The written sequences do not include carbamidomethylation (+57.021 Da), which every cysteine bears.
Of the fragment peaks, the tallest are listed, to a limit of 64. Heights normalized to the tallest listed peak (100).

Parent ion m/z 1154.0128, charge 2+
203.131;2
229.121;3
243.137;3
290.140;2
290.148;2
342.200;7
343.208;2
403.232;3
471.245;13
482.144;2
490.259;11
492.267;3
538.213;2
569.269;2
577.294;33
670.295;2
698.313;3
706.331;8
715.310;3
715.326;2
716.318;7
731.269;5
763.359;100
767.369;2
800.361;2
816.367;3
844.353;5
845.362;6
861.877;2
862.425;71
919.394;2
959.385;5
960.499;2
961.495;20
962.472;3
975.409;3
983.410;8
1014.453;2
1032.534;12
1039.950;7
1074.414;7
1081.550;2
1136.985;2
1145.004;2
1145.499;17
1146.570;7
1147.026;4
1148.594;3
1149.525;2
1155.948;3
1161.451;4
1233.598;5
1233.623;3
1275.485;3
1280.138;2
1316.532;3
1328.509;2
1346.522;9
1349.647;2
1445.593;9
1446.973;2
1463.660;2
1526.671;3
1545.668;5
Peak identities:
290.148 → y(2) +DR
403.232 → y(3) +L
490.259 → y(4) +S
577.294 → y(5) +S
706.331 → y(6) +E
763.359 → y(7) +G
862.425 → y(8) +V
961.495 → y(9) +V
1032.534 → y(10) +A
1146.570 → y(11) +N
1233.598 → y(12) +S
1463.660 → y(14) +DD
983.410 → y(18)(2+)
1039.950 → y(19)(2+) +I
229.121 → b(2) +DI
342.200 → b(3) +I
471.245 → b(4) +E
715.310 → b(6) +DE
844.353 → b(7) +E
959.385 → b(8) +D
1074.414 → b(9) +D
1161.451 → b(10) +S
1275.485 → b(11) +N
1346.522 → b(12) +A
1445.593 → b(13) +V
1328.509 → b(12)-H2O
1526.671 → b(14)-H2O
816.367 → a(7)
1145.004 → precursor-H2O(2+)
1145.499 → precursor-NH3(2+)
Peptide call: DIIEDEEDDSNAVVGESSLDR
Estimated confidence: 0.99
Next best: n/a
Modifications: none
Calculated mass: 2306.0034 Da
Precursor mass error: +3.3 ppm
Cleavages seen: 17 of 20
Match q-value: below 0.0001
Precursor neutral mass: 2306.011 Da
Order not shown by the fragments: D1-I2, D5-E6, D20-R21

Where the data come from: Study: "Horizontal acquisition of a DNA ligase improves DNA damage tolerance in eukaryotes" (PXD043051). Species of origin: Adineta vaga. Protein digestion was performed with trypsin. Instrument | timsTOF Pro.